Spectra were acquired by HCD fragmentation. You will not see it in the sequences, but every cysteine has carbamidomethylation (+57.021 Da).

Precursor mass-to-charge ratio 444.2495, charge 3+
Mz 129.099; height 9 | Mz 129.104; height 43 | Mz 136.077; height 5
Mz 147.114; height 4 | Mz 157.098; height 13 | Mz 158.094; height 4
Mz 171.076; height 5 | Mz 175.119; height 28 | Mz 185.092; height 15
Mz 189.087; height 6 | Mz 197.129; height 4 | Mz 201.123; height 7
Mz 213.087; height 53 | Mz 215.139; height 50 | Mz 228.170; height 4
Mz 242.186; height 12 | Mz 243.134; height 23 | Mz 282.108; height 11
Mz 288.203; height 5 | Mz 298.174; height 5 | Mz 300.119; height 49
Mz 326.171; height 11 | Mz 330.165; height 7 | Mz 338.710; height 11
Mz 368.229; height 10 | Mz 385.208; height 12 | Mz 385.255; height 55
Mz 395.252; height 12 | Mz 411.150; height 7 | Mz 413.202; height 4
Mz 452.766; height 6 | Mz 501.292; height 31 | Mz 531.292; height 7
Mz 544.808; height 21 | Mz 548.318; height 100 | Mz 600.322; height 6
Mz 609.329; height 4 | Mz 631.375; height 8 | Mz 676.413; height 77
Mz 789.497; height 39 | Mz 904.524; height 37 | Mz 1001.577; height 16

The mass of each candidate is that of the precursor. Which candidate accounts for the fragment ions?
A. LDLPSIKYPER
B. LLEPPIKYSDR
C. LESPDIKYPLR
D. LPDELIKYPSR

C fits best.

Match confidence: firm
Peak identities:
136.077  immonium Y
157.098  int SP-CO
158.094  y(1)-NH3
175.119  y(1)
185.092  int SP
213.087  int PD
215.139  a(2)
242.186  int IK
243.134  b(2)
282.108  int SPD-H2O
288.203  y(2)
300.119  int SPD
326.171  int PDI
330.165  b(3)
338.710  y(5)^2+
368.229  y(3)-NH3
385.255  y(3)
395.252  y(6)^2+
413.202  int SPDI
452.766  y(7)^2+
501.292  y(8)^2+
531.292  y(4)-NH3
544.808  y(9)^2+
548.318  y(4)
600.322  y(10)-H2O^2+
609.329  y(10)^2+
676.413  y(5)
789.497  y(6)
904.524  y(7)
1001.577  y(8)